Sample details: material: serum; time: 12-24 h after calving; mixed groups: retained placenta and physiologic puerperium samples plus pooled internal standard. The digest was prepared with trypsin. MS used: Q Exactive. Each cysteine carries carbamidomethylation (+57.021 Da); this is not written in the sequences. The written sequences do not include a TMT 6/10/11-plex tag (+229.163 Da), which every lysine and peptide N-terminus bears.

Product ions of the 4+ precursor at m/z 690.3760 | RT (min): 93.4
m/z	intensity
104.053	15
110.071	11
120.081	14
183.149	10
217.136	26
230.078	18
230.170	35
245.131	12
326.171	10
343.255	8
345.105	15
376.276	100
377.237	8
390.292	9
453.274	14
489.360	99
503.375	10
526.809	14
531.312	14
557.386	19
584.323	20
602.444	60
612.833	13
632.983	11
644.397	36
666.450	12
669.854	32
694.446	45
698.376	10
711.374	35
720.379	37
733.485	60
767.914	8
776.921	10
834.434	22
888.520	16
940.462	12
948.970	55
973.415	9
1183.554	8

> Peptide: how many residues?
A total of 20 residues.

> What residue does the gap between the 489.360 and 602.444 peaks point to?
gap=113.084; residue=leucine or isoleucine (L/I); residue mass=113.084

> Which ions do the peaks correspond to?
y1 (376.276); y2 (489.360); y3 (602.444); y11^2 (767.914); b1 (343.255); b3 (557.386); b4 (694.446); b6^2 (453.274); b7^2 (526.809); b8^2 (584.323); b9^2 (612.833); b10^2 (669.854); b11^2 (720.379); b12^2 (776.921); b13^2 (834.434); b15^2 (948.970); b6-NH3 (888.520); b11-H2O^2 (711.374); b15-NH3^2 (940.462); a4 (666.450); DN internal (230.078); DND internal (345.105); M immonium (104.053); H immonium (110.071); F immonium (120.081); whole tag (230.170)

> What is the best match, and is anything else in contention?
IITHPNFN(+0.98)GNTLDNDIM(+15.99)LIK
Estimated confidence: very strong, 98%

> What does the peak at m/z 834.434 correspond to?
The ion at m/z 834.434 is b13^2, corresponding to the first 13 residues (IITHPNFNGNTLD), charge 2+.

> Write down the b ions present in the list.
b1, b3, b4, b6, b7, b8, b9, b10, b11, b12, b13 and b15.

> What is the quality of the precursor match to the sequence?
m/z calculated: 690.3767. Resulting error: -1.0 ppm.

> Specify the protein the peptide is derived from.
Trypsin (P00761, Sus scrofa), residues 78 to 97.